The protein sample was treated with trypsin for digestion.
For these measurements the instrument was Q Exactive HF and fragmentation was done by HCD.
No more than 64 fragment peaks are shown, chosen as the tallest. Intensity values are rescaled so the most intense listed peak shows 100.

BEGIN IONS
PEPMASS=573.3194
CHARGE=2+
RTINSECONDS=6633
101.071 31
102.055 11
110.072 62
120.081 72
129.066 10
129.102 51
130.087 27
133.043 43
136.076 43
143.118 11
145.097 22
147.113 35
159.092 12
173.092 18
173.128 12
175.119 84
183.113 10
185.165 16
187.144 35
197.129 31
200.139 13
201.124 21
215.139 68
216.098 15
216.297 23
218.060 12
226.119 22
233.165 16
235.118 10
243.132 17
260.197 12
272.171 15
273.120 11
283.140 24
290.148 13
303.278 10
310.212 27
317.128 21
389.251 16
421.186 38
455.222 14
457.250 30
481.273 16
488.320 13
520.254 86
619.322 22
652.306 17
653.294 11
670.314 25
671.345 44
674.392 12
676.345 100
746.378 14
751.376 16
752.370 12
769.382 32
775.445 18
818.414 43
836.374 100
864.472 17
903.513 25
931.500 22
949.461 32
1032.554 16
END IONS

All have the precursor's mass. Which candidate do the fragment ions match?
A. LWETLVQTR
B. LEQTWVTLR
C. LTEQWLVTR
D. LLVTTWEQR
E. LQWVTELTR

B; LEQTWVTLR.

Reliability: 99%
Fragment annotation:
- imm. Q, 101.071
- imm. E, 102.055
- imm. W, 159.092
- y1, 175.119
- a2, 215.139
- b2, 243.132
- y3, 389.251
- b4-NH3, 455.222
- y4, 488.320
- y5, 674.392
- y6, 775.445
- y7, 903.513
- y8, 1032.554
Further peaks fit a co-eluting peptide: TAGPQSQVLC[Carbamidomethyl]GVVMDR (3+), giving b2 173.092, y2 290.148, y3 421.186, y4 520.254, y5 619.322, b7 670.314, y6 676.345, b8 769.382, y7 836.374, y8 949.461